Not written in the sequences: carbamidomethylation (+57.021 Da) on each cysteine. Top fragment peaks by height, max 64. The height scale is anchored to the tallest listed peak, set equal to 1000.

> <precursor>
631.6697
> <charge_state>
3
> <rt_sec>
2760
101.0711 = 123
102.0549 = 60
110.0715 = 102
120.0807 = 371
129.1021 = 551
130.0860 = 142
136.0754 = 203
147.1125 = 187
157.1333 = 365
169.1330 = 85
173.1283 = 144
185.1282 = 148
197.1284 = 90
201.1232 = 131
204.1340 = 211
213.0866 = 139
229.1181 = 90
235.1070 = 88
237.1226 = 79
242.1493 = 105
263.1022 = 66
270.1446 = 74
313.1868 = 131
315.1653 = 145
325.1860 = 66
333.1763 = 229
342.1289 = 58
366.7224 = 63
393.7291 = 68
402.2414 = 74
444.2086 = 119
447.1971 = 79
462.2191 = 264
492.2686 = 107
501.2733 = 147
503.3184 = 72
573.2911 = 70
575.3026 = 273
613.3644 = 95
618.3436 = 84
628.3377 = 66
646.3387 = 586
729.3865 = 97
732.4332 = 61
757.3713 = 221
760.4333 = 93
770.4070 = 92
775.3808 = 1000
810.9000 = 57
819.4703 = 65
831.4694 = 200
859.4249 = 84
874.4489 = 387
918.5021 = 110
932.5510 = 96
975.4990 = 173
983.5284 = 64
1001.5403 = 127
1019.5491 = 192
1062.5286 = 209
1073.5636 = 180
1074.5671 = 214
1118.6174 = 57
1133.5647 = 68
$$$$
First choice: KKLQDFASTVEALEEGK [confident, 99%]
Chemical formula: C83H137N21O29 | Error: -1.0 ppm | Backbone bonds with an ion: 13 of 16 | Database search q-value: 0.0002 | Protein match: Myosin-11 (MYH11, P35749) | Residues: 1378-1394 | Taxon: Homo sapiens
Marked peaks: 101.0711 = imm Q; 102.0549 = imm E; 120.0807 = imm F; 129.1021 = b2++; 130.0860 = y1-NH3; 147.1125 = y1; 157.1333 = internal-AL-CO; 173.1283 = internal-TV-CO; 185.1282 = internal-AL; 201.1232 = internal-TV; 204.1340 = y2; 229.1181 = internal-VE; 235.1070 = internal-DF-CO; 242.1493 = internal-LQ; 263.1022 = internal-DF; 315.1653 = y3-H2O; 333.1763 = y3; 444.2086 = y4-H2O; 462.2191 = y4; 501.2733 = b9-H2O++; 575.3026 = y5; 613.3644 = b5; 646.3387 = y6; 732.4332 = a6; 757.3713 = y7-H2O; 760.4333 = b6; 775.3808 = y7; 831.4694 = b7; 874.4489 = y8; 918.5021 = b8; 975.4990 = y9; 1001.5403 = b9-H2O; 1019.5491 = b9; 1062.5286 = y10; 1118.6174 = b10; 1133.5647 = y11

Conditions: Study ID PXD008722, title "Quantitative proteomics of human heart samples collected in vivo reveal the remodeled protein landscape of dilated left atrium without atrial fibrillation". Organism: Homo sapiens. Sample details: material: right atrium biopsy; clinical group: mitral valve regurgitation; fraction: 8. The protein sample was treated with trypsin for digestion. Peptides were fragmented with HCD and the spectra were recorded on Q Exactive.